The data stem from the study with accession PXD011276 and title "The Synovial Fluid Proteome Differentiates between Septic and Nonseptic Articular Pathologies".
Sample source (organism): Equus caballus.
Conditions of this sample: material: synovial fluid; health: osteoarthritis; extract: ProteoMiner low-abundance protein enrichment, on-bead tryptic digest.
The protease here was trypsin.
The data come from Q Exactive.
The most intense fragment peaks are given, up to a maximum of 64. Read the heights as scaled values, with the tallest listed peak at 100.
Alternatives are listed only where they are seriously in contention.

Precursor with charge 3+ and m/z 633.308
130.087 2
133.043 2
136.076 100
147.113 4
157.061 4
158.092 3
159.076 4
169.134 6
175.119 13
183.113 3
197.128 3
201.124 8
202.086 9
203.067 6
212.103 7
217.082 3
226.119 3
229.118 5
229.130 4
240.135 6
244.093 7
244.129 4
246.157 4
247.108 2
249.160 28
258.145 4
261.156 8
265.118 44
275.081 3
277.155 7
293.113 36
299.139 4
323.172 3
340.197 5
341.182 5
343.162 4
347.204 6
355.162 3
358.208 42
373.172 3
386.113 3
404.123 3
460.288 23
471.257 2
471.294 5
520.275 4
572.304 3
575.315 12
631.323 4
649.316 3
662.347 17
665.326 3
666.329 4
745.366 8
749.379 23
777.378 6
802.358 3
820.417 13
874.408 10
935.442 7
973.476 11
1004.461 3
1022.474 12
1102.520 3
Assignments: 175.119 is y1 +R, 246.157 is y2 +A, 347.204 is y3 +T, 460.288 is y4 +L, 575.315 is y5 +D, 662.347 is y6 +S, 749.379 is y7 +S, 820.417 is y8 +A, 935.442 is y9 +D, 1022.474 is y10 +S, 277.155 is b2 +LY, 649.316 is b5 +EKD, 777.378 is b6 +Q, 158.092 is y1-NH3, 229.130 is y2-NH3, 1004.461 is y10-H2O, 249.160 is a2, 159.076 is internal AS, 201.124 is internal DL-CO, 203.067 is internal SD, 229.118 is internal DL, 240.135 is internal EK-H2O, 244.093 is internal DQ, 244.129 is internal KD, 258.145 is internal EK, 343.162 is internal DQV, 355.162 is internal EKD-H2O, 373.172 is internal EKD, 471.257 is internal KDQV, 136.076 is immonium Y
First choice: LYEKDQVSDASSDLTAR - 0.99
PTMs: none; Elemental formula: C79H128N22O32; Intensity explained: 57%; Cleavages seen: 13 of 16; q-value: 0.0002; Protein: Pantetheinase (VNN1, F6Z129); Position in protein: 480-496; Species: Equus caballus; Neutral mass: 1896.902 Da
Likely also present: YEVENC(cam)LPNK (2+, m/z 633.29): 147.113 is y1, 261.156 is y2, 293.113 is b2, 358.208 is y3, 471.294 is y4, 631.323 is y5, 745.366 is y6, 874.408 is y7, 973.476 is y8, 1102.520 is y9